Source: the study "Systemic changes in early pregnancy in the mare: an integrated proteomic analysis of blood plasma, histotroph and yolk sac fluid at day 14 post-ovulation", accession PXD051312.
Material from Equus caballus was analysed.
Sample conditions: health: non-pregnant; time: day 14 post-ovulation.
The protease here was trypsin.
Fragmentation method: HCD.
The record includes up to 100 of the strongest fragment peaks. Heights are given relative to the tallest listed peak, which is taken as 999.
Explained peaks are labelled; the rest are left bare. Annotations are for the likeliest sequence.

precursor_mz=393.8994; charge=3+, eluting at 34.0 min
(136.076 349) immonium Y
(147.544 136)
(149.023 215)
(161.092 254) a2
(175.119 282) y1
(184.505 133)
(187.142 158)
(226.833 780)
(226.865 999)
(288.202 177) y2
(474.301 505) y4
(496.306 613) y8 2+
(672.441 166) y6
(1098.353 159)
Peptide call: STYRVVSVLR - 0.99
Modifications: none
Elemental formula: C52H90N16O15
Share of listed intensity explained: 48%
Bonds covered: 5 of 9
Cleavage: one end was not made by the enzyme